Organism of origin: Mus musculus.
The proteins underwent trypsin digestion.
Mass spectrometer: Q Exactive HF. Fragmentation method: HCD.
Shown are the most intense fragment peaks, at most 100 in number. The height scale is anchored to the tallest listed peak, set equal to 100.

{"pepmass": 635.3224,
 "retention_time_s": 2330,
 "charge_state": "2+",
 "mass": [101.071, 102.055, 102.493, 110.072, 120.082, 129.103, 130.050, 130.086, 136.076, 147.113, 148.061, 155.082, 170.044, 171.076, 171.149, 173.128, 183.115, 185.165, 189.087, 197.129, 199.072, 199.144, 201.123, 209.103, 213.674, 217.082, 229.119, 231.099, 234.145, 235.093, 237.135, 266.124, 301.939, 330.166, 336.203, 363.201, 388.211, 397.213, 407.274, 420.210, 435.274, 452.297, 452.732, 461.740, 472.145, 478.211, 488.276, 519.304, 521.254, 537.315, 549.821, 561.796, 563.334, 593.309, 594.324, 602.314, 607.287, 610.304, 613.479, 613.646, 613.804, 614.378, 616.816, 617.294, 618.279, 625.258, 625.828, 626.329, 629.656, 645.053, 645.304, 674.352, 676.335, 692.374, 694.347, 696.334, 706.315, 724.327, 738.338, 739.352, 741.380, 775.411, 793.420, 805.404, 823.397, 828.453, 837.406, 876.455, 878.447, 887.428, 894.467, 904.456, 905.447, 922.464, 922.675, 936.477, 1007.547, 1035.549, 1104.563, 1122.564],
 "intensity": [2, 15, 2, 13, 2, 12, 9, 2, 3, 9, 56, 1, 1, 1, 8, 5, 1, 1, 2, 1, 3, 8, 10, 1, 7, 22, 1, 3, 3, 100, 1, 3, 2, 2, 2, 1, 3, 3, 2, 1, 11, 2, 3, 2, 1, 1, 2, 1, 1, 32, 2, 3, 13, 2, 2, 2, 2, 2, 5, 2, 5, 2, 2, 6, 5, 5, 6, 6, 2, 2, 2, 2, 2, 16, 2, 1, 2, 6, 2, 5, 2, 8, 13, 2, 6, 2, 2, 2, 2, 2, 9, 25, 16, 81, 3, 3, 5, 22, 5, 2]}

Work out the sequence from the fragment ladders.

A neutral mass of 1268.630 Da follows from the precursor at m/z 635.3224 with charge 2+.

b ions read from the N-terminal end; the starting point is a proton (1.007):
b2 199.144: +198.137 = a mass that would fit V + V
b4 435.274: +236.130 = tentatively H + V, order unknown
b5 563.334: +128.060 = Q
b6 692.374: +129.040 = E
b7 793.420: +101.046 = T
b8 922.464: +129.044 = E
b9 1035.549: +113.085 = L/I
End of the b ladder to MH+ - H2O: 216.08 = tentatively C + L/I, or D + T, or E + S, order unknown

So far the sequence reads <gap 198.137><gap 236.130>QETEL<gap 216.08>, with masses in place of the unread parts. Leu and Ile weigh the same, so both are written L.

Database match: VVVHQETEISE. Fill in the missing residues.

VV accounts for the 198.137 gap (calc. 198.137).
VH accounts for the 236.130 gap (calc. 236.127).
SE accounts for the 216.08 gap (calc. 216.075).
Calculated mass 1268.625 Da; observed 1268.630 Da.

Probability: 99%
Interpreted peaks: 101.071 = imm(Q) | 102.055 = imm(E) | 110.072 = imm(H) | 130.050 = y1-H2O | 148.061 = y1 | 171.149 = a2 | 173.128 = internal IS-CO | 183.115 = internal IS-H2O | 199.144 = b2 | 201.123 = internal IS | 217.082 = y2-H2O | 231.099 = internal ET | 235.093 = y2 | 237.135 = internal VH | 266.124 = internal HQ | 330.166 = y3-H2O | 336.203 = internal VVH | 388.211 = b7-H2O^2+ | 397.213 = b7^2+ | 407.274 = a4 | 435.274 = b4 | 452.732 = b8-H2O^2+ | 461.740 = b8^2+ | 561.796 = b10^2+ | 563.334 = b5 | 692.374 = b6 | 775.411 = b7-H2O | 793.420 = b7 | 894.467 = a8 | 904.456 = b8-H2O | 905.447 = b8-NH3 | 922.464 = b8 | 1007.547 = a9 | 1035.549 = b9 | 1104.563 = b10-H2O